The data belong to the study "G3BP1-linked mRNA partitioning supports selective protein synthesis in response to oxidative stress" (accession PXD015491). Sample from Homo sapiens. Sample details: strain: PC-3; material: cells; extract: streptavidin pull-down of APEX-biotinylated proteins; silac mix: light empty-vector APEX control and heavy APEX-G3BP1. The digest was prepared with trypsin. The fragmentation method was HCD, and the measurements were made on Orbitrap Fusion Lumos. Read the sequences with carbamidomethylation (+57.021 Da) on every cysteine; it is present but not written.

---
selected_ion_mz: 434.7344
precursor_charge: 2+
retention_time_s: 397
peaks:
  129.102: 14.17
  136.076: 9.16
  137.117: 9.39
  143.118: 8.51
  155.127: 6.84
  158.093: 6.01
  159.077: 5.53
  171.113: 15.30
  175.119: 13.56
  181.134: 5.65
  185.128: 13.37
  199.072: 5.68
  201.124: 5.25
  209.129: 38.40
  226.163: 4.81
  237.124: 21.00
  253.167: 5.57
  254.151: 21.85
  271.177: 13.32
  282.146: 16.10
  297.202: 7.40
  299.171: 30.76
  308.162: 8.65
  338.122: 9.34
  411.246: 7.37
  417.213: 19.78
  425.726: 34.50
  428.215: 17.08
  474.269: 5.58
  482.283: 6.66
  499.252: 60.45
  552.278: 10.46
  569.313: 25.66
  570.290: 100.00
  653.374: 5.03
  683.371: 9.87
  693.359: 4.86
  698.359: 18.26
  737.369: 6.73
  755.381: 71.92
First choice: LGESANAAK[Label:13C(6)15N(2)] (0.99)
Modifications: a heavy SILAC label on K9 | Calculated mass: 867.4541 Da | Precursor mass error: +0.1 ppm | Cleavages seen: 8 of 8 | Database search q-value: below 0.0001 | Organism: Homo sapiens | Measured neutral mass: 867.454 Da | Residues whose order the peaks leave open: none
Peak annotations: y1 (155.127); y2 (226.163); y3 (297.202); y4 (411.246); y5 (482.283); y6 (569.313); y7 (698.359); y8 (755.381); b2 (171.113); y1-H2O (137.117); y8-H2O (737.369); b3-H2O (282.146); a2 (143.118); prec-H2O++ (425.726)